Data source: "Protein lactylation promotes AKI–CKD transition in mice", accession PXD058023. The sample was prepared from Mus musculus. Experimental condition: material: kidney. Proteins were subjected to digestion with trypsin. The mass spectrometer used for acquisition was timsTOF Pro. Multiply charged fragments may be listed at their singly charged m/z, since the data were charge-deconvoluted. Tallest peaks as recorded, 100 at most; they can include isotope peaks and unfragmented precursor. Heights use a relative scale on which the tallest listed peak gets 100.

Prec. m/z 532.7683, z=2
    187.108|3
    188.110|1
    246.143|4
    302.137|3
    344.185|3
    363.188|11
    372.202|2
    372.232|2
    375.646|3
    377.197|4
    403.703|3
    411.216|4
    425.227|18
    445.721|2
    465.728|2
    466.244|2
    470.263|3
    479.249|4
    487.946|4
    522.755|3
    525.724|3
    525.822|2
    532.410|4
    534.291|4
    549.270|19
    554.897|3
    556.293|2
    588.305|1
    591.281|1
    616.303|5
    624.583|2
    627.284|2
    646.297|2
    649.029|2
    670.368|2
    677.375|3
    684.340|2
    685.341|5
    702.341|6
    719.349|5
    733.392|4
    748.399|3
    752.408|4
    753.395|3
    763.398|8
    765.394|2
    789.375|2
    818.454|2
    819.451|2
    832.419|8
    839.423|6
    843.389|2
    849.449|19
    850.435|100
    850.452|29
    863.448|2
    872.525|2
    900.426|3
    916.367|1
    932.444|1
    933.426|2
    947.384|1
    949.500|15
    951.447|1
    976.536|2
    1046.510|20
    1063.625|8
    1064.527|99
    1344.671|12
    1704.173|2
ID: DVSK(hib)WSEK [fairly high, 90%]
Error: +3.2 ppm
Backbone bonds with an ion: 6 of 7
Protein match: Serine hydrolase BPHL (Bphl, Q8R164)
Location: 181-188
Species: Mus musculus
Residues the ladder does not order: E7-K8
Ions assigned: 187.108 a2, 302.137 b3, 363.188 y3, 466.244 y7-H2O++, 549.270 y4, 684.340 b5-H2O, 702.341 b5, 763.398 y5, 789.375 b6, 832.419 y6-H2O, 850.435 y6, 900.426 b7-H2O, 949.500 y7, 1064.527 precursor